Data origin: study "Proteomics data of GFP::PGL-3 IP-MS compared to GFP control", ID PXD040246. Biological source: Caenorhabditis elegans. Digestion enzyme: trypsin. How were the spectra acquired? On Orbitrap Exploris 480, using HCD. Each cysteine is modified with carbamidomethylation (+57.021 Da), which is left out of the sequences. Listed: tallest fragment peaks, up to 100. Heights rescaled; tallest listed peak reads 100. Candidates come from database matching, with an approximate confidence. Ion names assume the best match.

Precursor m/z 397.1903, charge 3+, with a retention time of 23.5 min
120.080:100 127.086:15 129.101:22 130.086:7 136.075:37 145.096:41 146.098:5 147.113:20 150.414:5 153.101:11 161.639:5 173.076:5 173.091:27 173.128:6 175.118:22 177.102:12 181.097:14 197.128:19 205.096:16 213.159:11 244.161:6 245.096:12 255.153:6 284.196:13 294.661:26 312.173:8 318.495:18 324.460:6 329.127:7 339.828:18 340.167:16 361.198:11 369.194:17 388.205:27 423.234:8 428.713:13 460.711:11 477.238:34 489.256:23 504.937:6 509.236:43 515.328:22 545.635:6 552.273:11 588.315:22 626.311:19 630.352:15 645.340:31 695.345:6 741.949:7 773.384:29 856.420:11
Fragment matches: 120.080 (imm. F), 145.096 (a(2)), 146.098 (a(2) isotope), 173.091 (b(2)), 175.118 (y(1)), 339.828 (y(7) 3+), 361.198 (y(2)), 428.713 (y(6)-CH4SO 2+), 460.711 (y(6) 2+), 477.238 (y(7)-CH4SO 2+), 489.256 (y(3)), 509.236 (y(7) 2+), 626.311 (y(4)), 773.384 (y(5)), 856.420 (y(6)-CH4SO)
Potential peptides:
#1 ATPM[+15.9949]FHQWR	99%
PTMs: oxidation on M4
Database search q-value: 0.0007